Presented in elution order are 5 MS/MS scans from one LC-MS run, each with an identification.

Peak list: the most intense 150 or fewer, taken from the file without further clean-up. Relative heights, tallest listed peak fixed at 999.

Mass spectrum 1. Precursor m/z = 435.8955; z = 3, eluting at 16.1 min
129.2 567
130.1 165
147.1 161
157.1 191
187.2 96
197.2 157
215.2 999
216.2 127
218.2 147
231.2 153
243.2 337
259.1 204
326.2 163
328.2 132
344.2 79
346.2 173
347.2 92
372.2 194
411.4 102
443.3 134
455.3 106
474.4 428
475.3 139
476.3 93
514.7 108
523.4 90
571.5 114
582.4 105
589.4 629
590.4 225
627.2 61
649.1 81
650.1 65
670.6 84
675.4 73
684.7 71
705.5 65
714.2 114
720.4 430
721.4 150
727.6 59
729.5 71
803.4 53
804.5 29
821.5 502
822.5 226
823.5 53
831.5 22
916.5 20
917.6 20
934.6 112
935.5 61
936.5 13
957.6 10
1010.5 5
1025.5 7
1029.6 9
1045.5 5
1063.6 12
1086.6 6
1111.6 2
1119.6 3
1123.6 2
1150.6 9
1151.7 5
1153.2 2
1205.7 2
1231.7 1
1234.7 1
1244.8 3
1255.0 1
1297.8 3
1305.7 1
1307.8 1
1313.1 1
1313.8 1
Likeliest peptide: LEELTMDGAKAK
Estimated confidence: 99%
Theoretical neutral mass: 1304.6646 Da; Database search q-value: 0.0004
Assignments: 215.2 a2 | 589.4 y6 | 129.2 y1-H2O | 821.5 y8 | 720.4 y7 | 474.4 y5 | 243.2 b2 | 822.5 y8 isotope | 590.4 y6 isotope | 372.2 b3 | 346.2 y3 | 147.1 y1 | 197.2 y6³⁺ | 721.4 y7 isotope | 218.2 y2 | 475.3 y5 isotope | 328.2 y3-H2O | 571.5 b11-H2O²⁺ | 934.6 y9 | 411.4 y8²⁺ | 523.4 y10-H2O²⁺ | 344.2 a3 | 935.5 y9 isotope | 803.4 y8-H2O | 804.5 y8-H2O isotope | 1063.6 y10

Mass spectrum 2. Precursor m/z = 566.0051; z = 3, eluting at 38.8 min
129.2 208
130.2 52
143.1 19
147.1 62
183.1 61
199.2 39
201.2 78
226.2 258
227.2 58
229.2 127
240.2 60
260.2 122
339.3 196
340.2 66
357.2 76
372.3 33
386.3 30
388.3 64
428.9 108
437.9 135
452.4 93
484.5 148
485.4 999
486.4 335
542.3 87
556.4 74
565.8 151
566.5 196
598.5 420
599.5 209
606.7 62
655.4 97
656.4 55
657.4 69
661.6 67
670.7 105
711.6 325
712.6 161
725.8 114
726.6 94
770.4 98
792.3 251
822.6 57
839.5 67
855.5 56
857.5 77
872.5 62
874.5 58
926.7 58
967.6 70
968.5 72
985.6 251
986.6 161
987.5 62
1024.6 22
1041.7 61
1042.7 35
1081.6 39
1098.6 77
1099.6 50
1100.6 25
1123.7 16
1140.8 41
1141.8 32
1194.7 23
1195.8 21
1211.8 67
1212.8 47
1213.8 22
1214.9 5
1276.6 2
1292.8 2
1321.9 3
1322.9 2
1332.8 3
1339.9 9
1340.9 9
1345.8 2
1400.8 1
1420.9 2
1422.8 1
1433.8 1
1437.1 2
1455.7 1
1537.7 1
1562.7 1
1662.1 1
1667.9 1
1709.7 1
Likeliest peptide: IDQKAVDSQILPKIK
Estimated confidence: 99%
Theoretical neutral mass: 1694.9931 Da; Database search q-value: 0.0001
Assignments: 485.4 y4 | 598.5 y5 | 486.4 y4 isotope | 711.6 y6 | 792.3 y14²⁺ | 985.6 b9 | 599.5 y5 isotope | 129.2 y1-H2O | 339.3 b3-H2O | 712.6 y6 isotope | 986.6 b9 isotope | 229.2 b2 | 260.2 y2 | 725.8 y13-H2O²⁺ or y13-NH3²⁺ | 670.7 y12²⁺ | 770.4 b7 | 655.4 b6 | 201.2 a2 | 1098.6 b10 | 857.5 b8 | 357.2 b3 | 556.4 b5 | 968.5 b9-NH3 | 967.6 b9-H2O | 661.6 y12-H2O²⁺ | 388.3 y3 | 147.1 y1 | 1041.7 y9 | 926.7 y8 | 822.6 y7-NH3 | 656.4 b6 isotope | 1099.6 b10 isotope | 1140.8 y10 | 1081.6 b10-NH3 | 1042.7 y9 isotope | 1141.8 y10 isotope | 1024.6 y9-NH3 | 1339.9 y12

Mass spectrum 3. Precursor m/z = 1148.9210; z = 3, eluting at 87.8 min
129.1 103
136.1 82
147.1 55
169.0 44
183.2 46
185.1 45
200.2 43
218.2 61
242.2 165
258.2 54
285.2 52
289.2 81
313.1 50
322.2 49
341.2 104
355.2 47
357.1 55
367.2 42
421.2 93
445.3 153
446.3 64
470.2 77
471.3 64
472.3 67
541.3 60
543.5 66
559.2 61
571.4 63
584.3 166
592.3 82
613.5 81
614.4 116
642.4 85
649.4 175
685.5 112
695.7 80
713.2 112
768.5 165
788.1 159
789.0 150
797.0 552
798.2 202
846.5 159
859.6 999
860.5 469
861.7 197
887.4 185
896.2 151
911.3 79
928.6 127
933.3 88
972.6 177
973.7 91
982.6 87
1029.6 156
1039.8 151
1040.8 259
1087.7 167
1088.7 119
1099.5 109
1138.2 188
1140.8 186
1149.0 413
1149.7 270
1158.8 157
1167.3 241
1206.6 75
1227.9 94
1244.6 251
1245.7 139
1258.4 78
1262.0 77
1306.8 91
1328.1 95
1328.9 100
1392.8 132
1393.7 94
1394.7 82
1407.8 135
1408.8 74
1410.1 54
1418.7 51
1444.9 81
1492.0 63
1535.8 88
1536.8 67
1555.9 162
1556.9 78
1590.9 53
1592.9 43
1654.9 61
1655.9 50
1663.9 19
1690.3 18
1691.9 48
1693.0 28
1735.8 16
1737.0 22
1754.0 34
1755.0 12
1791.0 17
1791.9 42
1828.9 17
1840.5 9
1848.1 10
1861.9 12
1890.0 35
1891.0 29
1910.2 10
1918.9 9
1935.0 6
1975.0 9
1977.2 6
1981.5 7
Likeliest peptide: SGLGRITENTSQYQGVVVYSM(+15.99)ADIPLGFGVAAK
Estimated confidence: 99%
Theoretical neutral mass: 3443.7395 Da; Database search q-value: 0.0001
Assignments: 859.6 y9 | 797.0 b15²⁺ | 860.5 y9 isotope | 1244.6 b12 | 972.6 y10 | 649.4 y7 | 1087.7 y11 | 584.3 b6 | 768.5 b14²⁺ | 1555.9 y15 | 846.5 b16²⁺ | 1158.8 y12 | 1029.6 b10 | 445.3 y5 | 896.2 b17²⁺ | 1245.7 b12 isotope | 1407.8 b13 | 1392.8 y14 | 928.6 b9 | 1088.7 y11 isotope | 685.5 b7 | 1099.5 b11-NH3 | 1393.7 y14 isotope | 973.7 y10 isotope | 1535.8 b14 | 592.3 y6 | 136.1 imm(Y) | 289.2 y3 | 1408.8 b13 isotope | 1536.8 b14 isotope | 1492.0 b28-H2O²⁺ | 1654.9 y16 | 218.2 y2 | 147.1 y1 | 258.2 b3 | 1655.9 y16 isotope | 1691.9 b16 | 200.2 y2-H2O | 1592.9 b15 | 1890.0 b18 | 1754.0 y17 | 1891.0 b18 isotope | 1693.0 b16 isotope | 1737.0 y17-NH3 | 1791.0 b17 | 1755.0 y17 isotope

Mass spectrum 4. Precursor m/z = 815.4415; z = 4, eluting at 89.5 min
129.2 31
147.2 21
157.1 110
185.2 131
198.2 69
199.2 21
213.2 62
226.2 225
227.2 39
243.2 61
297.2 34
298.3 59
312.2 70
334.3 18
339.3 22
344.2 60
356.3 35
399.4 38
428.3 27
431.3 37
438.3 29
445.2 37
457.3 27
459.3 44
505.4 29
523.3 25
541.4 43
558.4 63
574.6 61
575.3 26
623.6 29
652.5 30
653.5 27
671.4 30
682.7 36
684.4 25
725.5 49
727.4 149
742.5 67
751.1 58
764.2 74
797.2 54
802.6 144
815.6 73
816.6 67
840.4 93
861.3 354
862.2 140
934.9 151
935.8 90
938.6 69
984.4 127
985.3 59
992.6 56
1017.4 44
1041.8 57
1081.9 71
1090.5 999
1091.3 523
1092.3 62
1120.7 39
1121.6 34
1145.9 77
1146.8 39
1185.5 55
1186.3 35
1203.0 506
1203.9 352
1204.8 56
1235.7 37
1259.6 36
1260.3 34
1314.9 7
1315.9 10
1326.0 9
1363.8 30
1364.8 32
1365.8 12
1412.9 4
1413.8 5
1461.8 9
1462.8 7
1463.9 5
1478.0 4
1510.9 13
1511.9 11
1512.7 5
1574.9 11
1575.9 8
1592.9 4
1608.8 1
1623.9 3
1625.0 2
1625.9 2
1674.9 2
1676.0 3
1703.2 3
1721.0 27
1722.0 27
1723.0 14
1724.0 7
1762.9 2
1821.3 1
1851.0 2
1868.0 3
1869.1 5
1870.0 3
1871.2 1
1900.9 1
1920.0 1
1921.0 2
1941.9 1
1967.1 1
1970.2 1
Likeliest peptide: ALLTTNQLPQPDVFPLFKDKGGPEFSSALK
Estimated confidence: 99%
Theoretical neutral mass: 3257.7336 Da; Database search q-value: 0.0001
Assignments: 1090.5 y20²⁺ | 1203.0 y22²⁺ | 861.3 y16²⁺ | 934.9 y17²⁺ | 727.4 y20³⁺ | 802.6 y22³⁺ | 185.2 b2 | 984.4 y18²⁺ | 157.1 a2 | 742.5 b7 | 243.2 y2-NH3 | 298.3 b3 | 1041.8 y19²⁺ | 992.6 y10 | 725.5 b7-NH3 | 1120.7 y11 | 399.4 b4 | 1235.7 y12 | 1259.6 y23²⁺ | 1121.6 y11 isotope | 129.2 y1-H2O | 1363.8 y13 | 652.5 y6 | 505.4 y5 | 623.6 y17³⁺ | 1721.0 y16 | 1722.0 y16 isotope | 147.2 y1 | 1869.1 y17 isotope | 1868.0 y17 | 1623.9 y15 | 1625.0 y15 isotope | 1967.1 y18

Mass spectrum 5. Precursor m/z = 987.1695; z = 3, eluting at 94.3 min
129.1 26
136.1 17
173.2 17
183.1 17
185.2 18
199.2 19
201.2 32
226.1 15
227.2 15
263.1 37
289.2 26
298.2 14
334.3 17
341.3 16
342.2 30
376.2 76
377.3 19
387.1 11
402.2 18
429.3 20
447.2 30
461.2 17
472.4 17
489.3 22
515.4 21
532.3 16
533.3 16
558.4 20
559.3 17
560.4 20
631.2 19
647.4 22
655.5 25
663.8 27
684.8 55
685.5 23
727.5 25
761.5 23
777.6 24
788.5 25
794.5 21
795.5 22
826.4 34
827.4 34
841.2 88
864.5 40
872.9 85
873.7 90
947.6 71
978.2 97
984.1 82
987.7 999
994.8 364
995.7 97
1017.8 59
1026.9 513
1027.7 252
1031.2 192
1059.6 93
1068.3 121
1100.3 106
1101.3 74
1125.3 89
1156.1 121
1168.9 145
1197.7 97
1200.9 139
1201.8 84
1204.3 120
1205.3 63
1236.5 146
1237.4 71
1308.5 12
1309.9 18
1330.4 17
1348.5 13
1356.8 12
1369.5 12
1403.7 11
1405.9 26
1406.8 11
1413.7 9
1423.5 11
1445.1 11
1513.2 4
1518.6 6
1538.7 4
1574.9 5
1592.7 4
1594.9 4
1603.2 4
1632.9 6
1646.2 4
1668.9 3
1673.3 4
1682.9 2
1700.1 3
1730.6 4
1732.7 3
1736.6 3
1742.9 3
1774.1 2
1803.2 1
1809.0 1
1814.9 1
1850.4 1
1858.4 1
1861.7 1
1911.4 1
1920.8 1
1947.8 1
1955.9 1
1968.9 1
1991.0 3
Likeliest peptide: FDLLASNFPPLPGSSSRM(+15.99)PGELVLENR
Estimated confidence: 90%
Theoretical neutral mass: 2958.4909 Da; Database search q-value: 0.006
Assignments: 1026.9 y9 or y19²⁺ | 1236.5 y23²⁺ | 1200.9 y22²⁺ | 1100.3 y20²⁺ or b21-H2O²⁺ | 1197.7 b11-H2O | 978.2 y18²⁺ | 872.9 y7 | 376.2 b3 | 1017.8 y19-H2O²⁺ | 761.5 b7 | 647.4 b6 | 560.4 b5 | 377.3 b3 isotope

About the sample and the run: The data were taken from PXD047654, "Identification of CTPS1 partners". In terms of species, the sample is from Homo sapiens. Experimental condition: strain: HEK293T; material: cells; extract: GFP-Trap immunoprecipitate, on-bead tryptic digest. Digest: trypsin. The fragmentation method was HCD, and the measurements were made on Orbitrap Fusion. The fragment scans are low resolution (about ±0.5 m/z).